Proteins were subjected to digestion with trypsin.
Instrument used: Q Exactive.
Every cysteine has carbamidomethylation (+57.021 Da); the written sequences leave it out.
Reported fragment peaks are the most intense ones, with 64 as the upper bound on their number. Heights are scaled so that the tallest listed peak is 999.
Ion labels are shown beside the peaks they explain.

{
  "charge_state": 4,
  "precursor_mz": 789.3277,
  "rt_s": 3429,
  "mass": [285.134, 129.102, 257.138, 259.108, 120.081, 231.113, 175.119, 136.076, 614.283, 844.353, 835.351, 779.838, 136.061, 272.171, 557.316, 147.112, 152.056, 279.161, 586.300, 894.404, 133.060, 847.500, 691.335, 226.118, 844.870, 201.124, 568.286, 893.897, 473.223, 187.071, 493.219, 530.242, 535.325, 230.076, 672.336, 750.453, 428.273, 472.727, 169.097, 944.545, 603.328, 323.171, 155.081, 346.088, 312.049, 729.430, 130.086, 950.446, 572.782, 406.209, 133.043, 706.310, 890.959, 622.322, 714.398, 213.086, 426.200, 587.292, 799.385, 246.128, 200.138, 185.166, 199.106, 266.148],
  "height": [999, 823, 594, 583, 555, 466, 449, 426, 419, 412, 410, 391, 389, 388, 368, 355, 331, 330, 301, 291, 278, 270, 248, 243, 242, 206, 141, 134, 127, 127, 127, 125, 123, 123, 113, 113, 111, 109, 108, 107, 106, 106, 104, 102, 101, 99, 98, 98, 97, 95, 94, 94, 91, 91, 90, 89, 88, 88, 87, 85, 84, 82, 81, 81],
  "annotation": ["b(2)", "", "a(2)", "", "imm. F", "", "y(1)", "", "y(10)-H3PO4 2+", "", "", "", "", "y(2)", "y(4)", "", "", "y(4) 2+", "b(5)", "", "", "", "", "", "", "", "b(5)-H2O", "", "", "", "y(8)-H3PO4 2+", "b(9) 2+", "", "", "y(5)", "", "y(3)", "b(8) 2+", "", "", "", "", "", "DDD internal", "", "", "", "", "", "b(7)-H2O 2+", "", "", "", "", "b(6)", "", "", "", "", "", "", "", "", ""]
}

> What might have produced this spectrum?
HFSTLKDDDLVEFS[+79.9663]DLES[+79.9663]EDDERPR 0.98

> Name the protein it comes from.
Chromodomain-helicase-DNA-binding protein 8 (Chd8, Q09XV5), residues 1409 to 1433.

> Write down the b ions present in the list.
b2, b5, b6, b8 and b9.

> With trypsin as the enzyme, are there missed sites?
The number of missed sites is 1: after K6.

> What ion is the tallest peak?
The signal at m/z 285.134 corresponds to b(2), namely the first 2 residues (HF), charge 1+.